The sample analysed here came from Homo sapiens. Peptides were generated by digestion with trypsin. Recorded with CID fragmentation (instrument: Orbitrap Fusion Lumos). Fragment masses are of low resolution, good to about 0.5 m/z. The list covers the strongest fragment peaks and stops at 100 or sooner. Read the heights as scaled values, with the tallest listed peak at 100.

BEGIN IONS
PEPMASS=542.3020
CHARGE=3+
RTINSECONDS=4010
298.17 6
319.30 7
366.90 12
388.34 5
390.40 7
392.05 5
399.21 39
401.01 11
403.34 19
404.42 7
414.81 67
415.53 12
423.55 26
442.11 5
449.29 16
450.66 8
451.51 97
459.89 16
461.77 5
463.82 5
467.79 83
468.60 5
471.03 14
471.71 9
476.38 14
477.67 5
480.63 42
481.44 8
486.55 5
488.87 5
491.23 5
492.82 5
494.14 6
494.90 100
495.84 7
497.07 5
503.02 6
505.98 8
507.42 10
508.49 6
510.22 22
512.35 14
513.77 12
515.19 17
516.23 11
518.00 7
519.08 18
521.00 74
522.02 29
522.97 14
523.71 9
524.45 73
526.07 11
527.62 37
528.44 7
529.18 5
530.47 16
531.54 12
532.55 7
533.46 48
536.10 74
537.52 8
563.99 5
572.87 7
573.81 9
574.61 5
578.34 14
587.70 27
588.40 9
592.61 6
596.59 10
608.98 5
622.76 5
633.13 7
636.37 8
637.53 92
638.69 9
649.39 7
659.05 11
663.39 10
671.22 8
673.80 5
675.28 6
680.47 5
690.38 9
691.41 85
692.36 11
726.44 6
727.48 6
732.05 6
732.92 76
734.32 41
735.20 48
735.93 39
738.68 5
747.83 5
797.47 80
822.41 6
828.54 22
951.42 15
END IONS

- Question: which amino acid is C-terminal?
  K = lysine.

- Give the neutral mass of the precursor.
  By the relation M = (m/z − 1.00728) × 3, M is 1623.884 Da.

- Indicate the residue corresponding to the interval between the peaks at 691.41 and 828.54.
  The spacing of 137.13 matches histidine (H), whose residue mass is 137.06.

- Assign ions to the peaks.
  414.81,b4^2+
451.51,y1
467.79,y4^2+
494.90,b5^2+
524.45,y5^2+
578.34,b2
637.53,y2
638.69,y2 iso1
663.39,a3
691.41,b3
692.36,b3 iso1
797.47,y3
828.54,b4

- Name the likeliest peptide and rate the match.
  {"(+304.21)-SWIHC(+57.02)WK(+304.21)": "secure, 99%"}

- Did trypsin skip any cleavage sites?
  Zero missed sites.

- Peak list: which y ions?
  y1, y2, y3, y4 and y5.